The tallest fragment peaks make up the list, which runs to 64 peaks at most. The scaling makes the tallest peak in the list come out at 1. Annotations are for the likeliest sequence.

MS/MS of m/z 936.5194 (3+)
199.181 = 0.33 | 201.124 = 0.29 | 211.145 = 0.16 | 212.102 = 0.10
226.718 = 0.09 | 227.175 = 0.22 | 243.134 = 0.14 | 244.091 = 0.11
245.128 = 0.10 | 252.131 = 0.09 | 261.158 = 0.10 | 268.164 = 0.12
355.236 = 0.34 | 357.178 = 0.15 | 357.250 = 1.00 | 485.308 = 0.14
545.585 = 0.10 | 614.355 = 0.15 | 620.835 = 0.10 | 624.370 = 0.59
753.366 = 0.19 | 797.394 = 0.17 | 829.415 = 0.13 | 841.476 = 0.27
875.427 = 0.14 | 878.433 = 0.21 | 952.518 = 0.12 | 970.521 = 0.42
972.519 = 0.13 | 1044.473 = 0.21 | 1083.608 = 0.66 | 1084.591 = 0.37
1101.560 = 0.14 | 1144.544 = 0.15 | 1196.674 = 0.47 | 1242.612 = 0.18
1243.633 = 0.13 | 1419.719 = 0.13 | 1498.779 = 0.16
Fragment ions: {"199.181": "a2", "201.124": "internal-LS", "211.145": "internal-PL", "227.175": "b2", "243.134": "internal-EL", "244.091": "internal-EN", "355.236": "b3", "357.178": "internal-IEN", "357.250": "y3", "485.308": "y4", "614.355": "y5", "624.370": "b6", "841.476": "y7", "952.518": "y8-H2O", "970.521": "y8", "1083.608": "y9", "1498.779": "b14"}
Match: LLQPATPYSPTLSELIIENIEQPLK
Conf.: good
Other contenders: -
Elemental formula: C129H211N29O40; Error: -0.2 ppm; Share of listed intensity explained: 60%; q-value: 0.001; Organism: Danio rerio

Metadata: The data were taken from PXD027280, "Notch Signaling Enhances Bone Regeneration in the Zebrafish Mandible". Sample origin: Danio rerio. Protease used: trypsin. Instrument for these spectra: Q Exactive HF. Multiply charged fragments may be listed at their singly charged m/z, since the data were charge-deconvoluted.